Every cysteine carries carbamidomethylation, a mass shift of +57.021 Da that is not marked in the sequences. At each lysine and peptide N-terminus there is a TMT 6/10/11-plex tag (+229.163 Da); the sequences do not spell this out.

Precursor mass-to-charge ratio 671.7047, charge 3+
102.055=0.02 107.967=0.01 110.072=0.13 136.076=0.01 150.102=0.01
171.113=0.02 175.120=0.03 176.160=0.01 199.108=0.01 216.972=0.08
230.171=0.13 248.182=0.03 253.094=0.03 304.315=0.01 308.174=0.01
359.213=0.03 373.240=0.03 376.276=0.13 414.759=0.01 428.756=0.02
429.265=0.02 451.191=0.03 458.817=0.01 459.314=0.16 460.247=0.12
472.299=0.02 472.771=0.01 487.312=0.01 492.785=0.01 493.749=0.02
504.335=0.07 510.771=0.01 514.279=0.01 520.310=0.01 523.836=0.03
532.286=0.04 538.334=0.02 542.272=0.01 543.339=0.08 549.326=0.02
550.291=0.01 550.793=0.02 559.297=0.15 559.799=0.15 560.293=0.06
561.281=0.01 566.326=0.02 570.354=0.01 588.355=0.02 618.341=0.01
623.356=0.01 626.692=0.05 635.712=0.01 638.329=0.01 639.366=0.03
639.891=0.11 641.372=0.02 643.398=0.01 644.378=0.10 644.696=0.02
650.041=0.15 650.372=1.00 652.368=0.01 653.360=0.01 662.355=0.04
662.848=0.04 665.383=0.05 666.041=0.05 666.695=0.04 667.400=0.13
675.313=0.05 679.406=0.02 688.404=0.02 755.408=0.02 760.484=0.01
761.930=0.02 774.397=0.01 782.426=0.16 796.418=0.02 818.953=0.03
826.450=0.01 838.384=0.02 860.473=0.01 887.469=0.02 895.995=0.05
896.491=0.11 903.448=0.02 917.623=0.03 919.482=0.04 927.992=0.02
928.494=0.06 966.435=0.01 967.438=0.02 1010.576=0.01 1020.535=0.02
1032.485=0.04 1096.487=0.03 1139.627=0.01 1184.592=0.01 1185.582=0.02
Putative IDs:
* M[Oxidation]NFAEEEPSKK [good, 90%]
Elemental formula: C80[13C]12H148N17[15N]3O27S | Calculated monoisotopic mass: 2012.0857 Da | Matched intensity: 35% | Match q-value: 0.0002 | Order taken from the database: A4-E5, P8-K10
Fragment matches: {"y1": 376.276, "y4": 917.623, "y4²⁺": 459.314, "y5²⁺": 523.836, "y6²⁺": 588.355, "y8²⁺": 688.404, "y9²⁺": 761.930, "y10²⁺": 818.953, "b6": 967.438, "b7": 1096.487, "b5-CH4SO": 774.397, "b6-CH4SO": 903.448, "b7-CH4SO": 1032.485, "precursor-CH4SO³⁺": 650.372, "imm E": 102.055, "cleaved tag": 230.171}

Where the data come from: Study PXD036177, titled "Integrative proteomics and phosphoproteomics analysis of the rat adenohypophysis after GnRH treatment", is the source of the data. Sample from Rattus norvegicus. Recorded for this sample: material: adenohypophysis; multiplexed conditions: negative control and GnRH (gonadorelin) treated. The digestion used trypsin. Mass spectrometer: Q Exactive HF. Fragmentation method: HCD.